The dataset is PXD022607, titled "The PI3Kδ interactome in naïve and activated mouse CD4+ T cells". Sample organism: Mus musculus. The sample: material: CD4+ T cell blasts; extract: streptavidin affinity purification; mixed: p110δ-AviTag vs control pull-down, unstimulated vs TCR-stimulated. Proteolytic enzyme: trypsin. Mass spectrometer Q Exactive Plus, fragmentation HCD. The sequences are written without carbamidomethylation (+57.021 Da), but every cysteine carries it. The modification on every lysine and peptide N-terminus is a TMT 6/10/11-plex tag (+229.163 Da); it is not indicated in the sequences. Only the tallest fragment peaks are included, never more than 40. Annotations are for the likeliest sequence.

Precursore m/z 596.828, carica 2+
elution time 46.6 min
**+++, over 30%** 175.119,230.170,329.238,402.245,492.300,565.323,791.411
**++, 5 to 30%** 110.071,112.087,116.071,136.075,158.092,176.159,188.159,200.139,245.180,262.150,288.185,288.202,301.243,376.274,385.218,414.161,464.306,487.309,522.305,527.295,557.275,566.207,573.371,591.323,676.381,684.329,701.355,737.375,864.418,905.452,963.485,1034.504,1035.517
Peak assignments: 175.119: y1; 288.202: y2; 402.245: y3; 701.355: y6; 864.418: y7; 329.238: b1; 492.300: b2; 676.381: b4; 791.411: b5; 905.452: b6; 158.092: y1-NH3; 385.218: y3-NH3; 684.329: y6-NH3; 301.243: a1; 464.306: a2; 414.161: int. PSDN; 112.087: imm. R-NH3; 136.075: imm. Y; 230.170: whole tag
Match: VYPSDNIR
Confidence in the match: 99%
Other contenders: nothing close
Elemental formula: C50[13C]4H86N13[15N]O16
Theoretical neutral mass: 1191.6451 Da
Intensity explained: 65%
Bond coverage: 6 of 7
Protein: Nuclear pore membrane glycoprotein 210 (Nup210, Q9QY81)
Residues: 380-387
Taxon: Mus musculus
Measured neutral mass: 1191.641 Da
Order not fixed by the main ion series: P3-S4